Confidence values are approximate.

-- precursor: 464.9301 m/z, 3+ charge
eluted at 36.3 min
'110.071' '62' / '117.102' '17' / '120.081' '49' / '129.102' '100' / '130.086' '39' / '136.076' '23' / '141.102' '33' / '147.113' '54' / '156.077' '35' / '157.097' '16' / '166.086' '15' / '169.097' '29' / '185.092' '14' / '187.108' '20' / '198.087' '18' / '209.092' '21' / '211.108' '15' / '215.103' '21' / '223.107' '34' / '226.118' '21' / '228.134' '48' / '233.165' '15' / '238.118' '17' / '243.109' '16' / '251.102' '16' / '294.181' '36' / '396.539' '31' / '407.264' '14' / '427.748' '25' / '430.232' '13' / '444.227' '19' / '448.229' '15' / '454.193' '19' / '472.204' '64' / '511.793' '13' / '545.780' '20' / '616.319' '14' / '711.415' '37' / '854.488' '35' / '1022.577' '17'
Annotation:
y1: 147.113
y2: 294.181
y3: 407.264
y7: 854.488
y7++: 427.748
y9: 1022.577
y9++: 511.793
b2: 243.109
b8++: 444.227
y1-H2O: 129.102
y1-NH3: 130.086
b4-NH3++: 226.118
PNHV internal: 448.229
PAPNHV internal: 616.319
H immonium: 110.071
F immonium: 120.081
Suggested sequence: (+57.02)-ANKPAPNHVIFK 70%

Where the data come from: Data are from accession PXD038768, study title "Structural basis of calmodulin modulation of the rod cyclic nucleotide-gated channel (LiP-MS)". The sample is from Bos taurus. The sample: material: rod outer segment membranes. The protein sample was treated with trypsin for digestion. Which instrument and fragmentation? Orbitrap Exploris 480 and HCD.